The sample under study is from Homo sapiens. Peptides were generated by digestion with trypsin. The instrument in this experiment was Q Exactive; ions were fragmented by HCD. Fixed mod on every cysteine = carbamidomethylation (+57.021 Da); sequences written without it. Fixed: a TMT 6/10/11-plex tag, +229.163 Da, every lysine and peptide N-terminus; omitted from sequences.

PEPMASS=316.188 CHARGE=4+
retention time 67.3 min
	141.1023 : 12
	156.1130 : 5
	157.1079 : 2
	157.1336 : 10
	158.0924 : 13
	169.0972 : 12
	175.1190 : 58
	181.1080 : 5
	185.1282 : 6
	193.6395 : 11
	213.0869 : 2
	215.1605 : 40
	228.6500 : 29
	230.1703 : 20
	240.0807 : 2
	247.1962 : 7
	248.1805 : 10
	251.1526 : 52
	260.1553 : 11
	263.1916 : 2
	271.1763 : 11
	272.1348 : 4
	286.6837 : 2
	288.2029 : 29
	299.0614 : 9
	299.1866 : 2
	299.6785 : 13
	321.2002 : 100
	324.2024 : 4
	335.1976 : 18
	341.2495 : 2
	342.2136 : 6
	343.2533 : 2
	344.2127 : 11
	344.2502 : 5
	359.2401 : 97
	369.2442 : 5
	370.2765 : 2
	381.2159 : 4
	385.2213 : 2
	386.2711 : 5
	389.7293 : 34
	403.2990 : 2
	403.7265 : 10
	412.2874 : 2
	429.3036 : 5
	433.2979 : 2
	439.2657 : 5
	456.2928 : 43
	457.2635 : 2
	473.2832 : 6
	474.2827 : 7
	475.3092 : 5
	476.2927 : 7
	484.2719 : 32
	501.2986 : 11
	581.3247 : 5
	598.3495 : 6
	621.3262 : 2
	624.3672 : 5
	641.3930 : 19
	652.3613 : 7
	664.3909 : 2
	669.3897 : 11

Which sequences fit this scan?
#1 RDPAHPALR 99%

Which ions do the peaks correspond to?
141.1023 is internal PA-28, 157.1079 is y_1-18, 157.1336 is internal AL-28, 158.0924 is y_1-17, 169.0972 is internal PA, 175.1190 is y_1, 185.1282 is internal AL, 193.6395 is b_1^2, 213.0869 is internal DP, 228.6500 is y_4^2, 230.1703 is whole tag, 251.1526 is b_2^2, 271.1763 is y_2-17, 288.2029 is y_2, 299.6785 is b_3^2, 335.1976 is b_4^2, 342.2136 is y_3-17, 359.2401 is y_3, 386.2711 is b_1, 403.7265 is b_5^2, 439.2657 is y_4-17, 456.2928 is y_4, 484.2719 is b_2-17, 501.2986 is b_2, 581.3247 is b_3-17, 598.3495 is b_3, 641.3930 is a_4, 652.3613 is b_4-17, 664.3909 is y_6, 669.3897 is b_4

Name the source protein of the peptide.
Single Ig IL-1-related receptor (SIGIRR, Q6IA17), residues 266 to 274.

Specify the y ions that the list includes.
y1, y2, y3, y4 and y6.

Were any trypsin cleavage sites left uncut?
Cleavage did not occur after R1; the total is 1.

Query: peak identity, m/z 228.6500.
m/z 228.6500, ion y_4^2, the last 4 residues (PALR), charge 2+.